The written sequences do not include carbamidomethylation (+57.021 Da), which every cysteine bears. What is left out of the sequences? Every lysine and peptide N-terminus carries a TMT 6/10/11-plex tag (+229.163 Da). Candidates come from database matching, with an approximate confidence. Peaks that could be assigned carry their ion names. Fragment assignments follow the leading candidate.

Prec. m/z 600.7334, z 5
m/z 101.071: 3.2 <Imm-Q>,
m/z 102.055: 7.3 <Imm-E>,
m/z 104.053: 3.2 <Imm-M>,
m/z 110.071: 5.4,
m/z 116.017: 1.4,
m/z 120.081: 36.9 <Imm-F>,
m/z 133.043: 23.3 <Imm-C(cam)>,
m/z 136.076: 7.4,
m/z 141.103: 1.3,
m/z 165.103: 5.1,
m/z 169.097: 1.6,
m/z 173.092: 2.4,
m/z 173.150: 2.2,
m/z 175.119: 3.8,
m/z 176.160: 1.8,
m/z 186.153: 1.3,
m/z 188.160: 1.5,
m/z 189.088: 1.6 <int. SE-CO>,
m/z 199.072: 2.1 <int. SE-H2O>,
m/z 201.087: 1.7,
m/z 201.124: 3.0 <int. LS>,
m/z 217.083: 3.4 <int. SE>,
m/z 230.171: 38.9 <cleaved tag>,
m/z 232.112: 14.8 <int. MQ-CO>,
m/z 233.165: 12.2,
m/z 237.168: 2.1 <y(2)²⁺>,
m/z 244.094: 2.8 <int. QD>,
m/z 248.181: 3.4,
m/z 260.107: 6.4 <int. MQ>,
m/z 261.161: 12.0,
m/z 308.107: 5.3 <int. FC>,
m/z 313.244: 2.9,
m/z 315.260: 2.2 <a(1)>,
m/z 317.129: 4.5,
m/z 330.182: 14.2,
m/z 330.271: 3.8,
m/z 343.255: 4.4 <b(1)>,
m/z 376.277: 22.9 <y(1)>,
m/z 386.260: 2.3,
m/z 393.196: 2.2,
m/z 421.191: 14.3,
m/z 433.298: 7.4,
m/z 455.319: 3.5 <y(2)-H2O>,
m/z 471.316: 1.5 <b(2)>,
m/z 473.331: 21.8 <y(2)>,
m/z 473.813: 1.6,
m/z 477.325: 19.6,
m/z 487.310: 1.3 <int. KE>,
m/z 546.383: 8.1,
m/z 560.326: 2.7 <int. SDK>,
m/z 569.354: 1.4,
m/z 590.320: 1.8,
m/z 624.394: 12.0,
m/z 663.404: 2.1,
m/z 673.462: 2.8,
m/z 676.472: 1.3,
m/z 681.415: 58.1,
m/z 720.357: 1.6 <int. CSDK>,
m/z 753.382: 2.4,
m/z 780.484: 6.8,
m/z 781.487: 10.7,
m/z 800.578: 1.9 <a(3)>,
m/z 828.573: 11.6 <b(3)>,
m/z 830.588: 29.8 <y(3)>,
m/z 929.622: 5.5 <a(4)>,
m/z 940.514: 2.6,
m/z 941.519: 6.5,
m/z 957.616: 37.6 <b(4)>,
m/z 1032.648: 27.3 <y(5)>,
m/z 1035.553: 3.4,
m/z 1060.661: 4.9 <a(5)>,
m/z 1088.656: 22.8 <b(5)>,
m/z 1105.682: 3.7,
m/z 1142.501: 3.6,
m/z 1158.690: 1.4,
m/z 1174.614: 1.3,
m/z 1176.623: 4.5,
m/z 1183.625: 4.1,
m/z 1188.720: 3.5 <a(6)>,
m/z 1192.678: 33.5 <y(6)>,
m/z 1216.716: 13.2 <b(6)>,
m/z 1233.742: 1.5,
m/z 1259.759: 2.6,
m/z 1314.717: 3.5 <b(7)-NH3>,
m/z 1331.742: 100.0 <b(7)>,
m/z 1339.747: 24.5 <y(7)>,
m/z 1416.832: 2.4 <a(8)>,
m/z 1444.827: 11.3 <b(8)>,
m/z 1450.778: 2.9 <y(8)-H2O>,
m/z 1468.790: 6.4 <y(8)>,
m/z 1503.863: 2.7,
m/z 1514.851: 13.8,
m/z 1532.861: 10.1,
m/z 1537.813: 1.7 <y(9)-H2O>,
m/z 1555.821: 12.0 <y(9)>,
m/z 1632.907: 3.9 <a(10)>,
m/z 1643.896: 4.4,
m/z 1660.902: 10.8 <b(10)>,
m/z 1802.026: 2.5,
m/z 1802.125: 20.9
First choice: LQKEMQDLSEFCSDKPK - 99%
Elemental formula: C120[13C]16H223N27[15N]4O39S2
Matched intensity: 64%
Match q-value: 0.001
Organism: Homo sapiens

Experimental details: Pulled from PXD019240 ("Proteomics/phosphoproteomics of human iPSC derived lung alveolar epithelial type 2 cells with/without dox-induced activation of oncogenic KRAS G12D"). Species sampled: Homo sapiens. Recorded for this sample: strain: iPSC line with NKX2-1 GFP and SFTPC tdTomato reporters; material: iPSC-derived alveolar epithelial type 2 cells; genotype: doxycycline-inducible KRAS G12D in AAVS1; extract: whole proteome; tmt mix: doxycycline vs vehicle. Digestion enzyme: trypsin. Instrument for these spectra: Q Exactive HF-X. Where isotope peaks gave a fragment's charge, it was converted to its singly charged m/z.